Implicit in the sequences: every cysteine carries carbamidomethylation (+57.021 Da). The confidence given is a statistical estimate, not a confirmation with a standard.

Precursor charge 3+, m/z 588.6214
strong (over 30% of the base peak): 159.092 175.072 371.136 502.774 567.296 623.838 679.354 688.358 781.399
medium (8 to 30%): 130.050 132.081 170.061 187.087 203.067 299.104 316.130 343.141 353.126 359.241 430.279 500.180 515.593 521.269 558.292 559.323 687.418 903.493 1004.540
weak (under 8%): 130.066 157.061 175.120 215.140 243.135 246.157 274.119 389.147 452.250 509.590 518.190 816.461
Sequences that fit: {"DSWELETSEKEALAR": 0.99}
Mods: none; Elemental formula: C75H118N20O29; Backbone bonds with an ion: 13 of 14; Organism: Homo sapiens; Observed mass: 1762.842 Da; Order taken from the database: D1-S2
What each peak is:
mz,ion
159.092,imm W
175.072,a2
175.120,y1
203.067,b2
215.140,internal EL-CO
243.135,internal EL
246.157,y2
274.119,internal SW
316.130,internal WE
359.241,y3
371.136,b3-H2O
389.147,b3
430.279,y4
452.250,y8 2+
500.180,b4-H2O
502.774,y9 2+
518.190,b4
521.269,y13 3+
558.292,y10-H2O 2+
559.323,y5
567.296,y10 2+
623.838,y11 2+
679.354,y12-H2O 2+
687.418,y6
688.358,y12 2+
781.399,y13 2+
816.461,y7
903.493,y8
1004.540,y9

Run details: The origin of the sample is Homo sapiens. Digested with trypsin. Fragment ions were generated by HCD.